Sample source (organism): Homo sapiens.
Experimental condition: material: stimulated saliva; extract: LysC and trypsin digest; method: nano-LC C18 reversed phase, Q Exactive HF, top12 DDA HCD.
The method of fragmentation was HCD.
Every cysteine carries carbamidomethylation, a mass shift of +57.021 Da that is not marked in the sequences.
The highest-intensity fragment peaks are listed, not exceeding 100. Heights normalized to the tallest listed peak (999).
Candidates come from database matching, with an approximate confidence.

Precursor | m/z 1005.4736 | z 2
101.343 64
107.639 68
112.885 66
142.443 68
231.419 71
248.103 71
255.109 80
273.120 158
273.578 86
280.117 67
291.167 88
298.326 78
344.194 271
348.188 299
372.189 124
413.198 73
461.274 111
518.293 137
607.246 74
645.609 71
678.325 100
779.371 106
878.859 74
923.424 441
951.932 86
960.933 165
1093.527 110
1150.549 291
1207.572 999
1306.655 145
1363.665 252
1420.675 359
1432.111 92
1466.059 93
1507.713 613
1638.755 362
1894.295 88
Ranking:
1. GGSAVMSGGVGGGLGSTCGLGSGK, high
Mass error: +1.0 ppm
Explained intensity: 78%
Taxon: Homo sapiens
Peak identities:
mz,ion
1207.572,y14
1507.713,y18
923.424,y10
1638.755,y19
1420.675,y17
348.188,y4
1150.549,y13
344.194,a5
1363.665,y16
273.120,b4
1306.655,y15
518.293,y6
372.189,b5
461.274,y5
1093.527,y12
779.371,y8
678.325,y7
291.167,y3
255.109,b4-H2O